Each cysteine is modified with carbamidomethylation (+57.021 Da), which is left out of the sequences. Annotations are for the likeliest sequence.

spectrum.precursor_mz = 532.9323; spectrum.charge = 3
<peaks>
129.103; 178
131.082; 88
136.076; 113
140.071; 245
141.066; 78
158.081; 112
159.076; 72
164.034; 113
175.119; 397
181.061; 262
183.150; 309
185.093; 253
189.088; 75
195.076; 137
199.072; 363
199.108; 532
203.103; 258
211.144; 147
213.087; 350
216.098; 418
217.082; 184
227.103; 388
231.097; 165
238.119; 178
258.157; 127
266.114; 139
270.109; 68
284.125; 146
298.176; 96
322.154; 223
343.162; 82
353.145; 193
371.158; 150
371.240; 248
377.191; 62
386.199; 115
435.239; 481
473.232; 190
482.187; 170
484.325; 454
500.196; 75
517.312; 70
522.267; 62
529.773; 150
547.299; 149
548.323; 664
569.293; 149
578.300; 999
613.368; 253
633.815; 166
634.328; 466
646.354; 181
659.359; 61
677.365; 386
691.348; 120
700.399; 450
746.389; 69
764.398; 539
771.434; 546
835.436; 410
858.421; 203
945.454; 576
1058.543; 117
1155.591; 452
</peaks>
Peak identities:
- 175.119: y(1)
- 377.191: y(2)
- 547.299: y(4)
- 634.328: y(5)
- 386.199: y(6)(2+)
- 858.421: y(7)
- 945.454: y(8)
- 473.232: y(8)(2+)
- 1058.543: y(9)
- 529.773: y(9)(2+)
- 1155.591: y(10)
- 578.300: y(10)(2+)
- 691.348: y(12)(2+)
- 216.098: b(2)
- 569.293: y(10)-H2O(2+)
- 633.815: y(11)-H2O(2+)
- 199.072: b(2)-NH3
- 298.176: int(PLS)
- 522.267: int(PLSSH)
Possible identities:
#1 SQPEPLSSHSGLW(ox)R | favoured
Measured neutral mass: 1595.775 Da

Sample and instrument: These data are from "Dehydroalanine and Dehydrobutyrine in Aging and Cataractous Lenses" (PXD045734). Sample: Homo sapiens. Recorded for this sample: material: lens fiber cells; extract: urea-insoluble fraction. The digestion used trypsin. Spectra from Q Exactive, fragmentation method HCD.